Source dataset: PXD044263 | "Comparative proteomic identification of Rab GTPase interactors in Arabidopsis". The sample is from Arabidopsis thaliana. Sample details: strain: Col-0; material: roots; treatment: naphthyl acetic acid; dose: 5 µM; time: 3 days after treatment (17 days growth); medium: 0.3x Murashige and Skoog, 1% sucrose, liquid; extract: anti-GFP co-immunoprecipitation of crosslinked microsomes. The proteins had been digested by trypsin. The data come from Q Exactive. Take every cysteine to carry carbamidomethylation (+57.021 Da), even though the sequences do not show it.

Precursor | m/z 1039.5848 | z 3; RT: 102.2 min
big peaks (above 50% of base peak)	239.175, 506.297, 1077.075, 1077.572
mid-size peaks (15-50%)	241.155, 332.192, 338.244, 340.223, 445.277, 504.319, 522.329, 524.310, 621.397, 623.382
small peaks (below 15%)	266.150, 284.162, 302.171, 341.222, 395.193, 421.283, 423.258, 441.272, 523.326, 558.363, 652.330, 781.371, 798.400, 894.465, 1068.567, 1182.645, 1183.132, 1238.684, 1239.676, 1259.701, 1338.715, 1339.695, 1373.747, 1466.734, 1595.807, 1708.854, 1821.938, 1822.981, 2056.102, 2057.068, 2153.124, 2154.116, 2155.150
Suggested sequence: [Formyl]-VLVTTVIPLPPAEEKELTETLQEIIGAGK
Reliability: very low, 35%
Precursor neutral mass: 3115.733 Da
Matched peaks:
m/z 332.192: y4
m/z 445.277: y5
m/z 558.363: y6
m/z 1259.701: y12
m/z 2056.102: y19
m/z 2153.124: y20
m/z 1077.075: y20++
m/z 1238.684: y23++
m/z 241.155: b2
m/z 340.223: b3
m/z 441.272: b4
m/z 506.297: y10-H2O++
m/z 1068.567: y20-NH3++
m/z 423.258: b4-H2O
m/z 524.310: b5-H2O
m/z 623.382: b6-H2O
m/z 266.150: int(PPA)
m/z 284.162: int(VTT-H2O)
m/z 302.171: int(VTT)
m/z 395.193: int(PPAE)
m/z 421.283: int(IPLP)
m/z 652.330: int(PPAEEK)
m/z 1077.572: y20++ M+1
m/z 2154.116: y20 M+1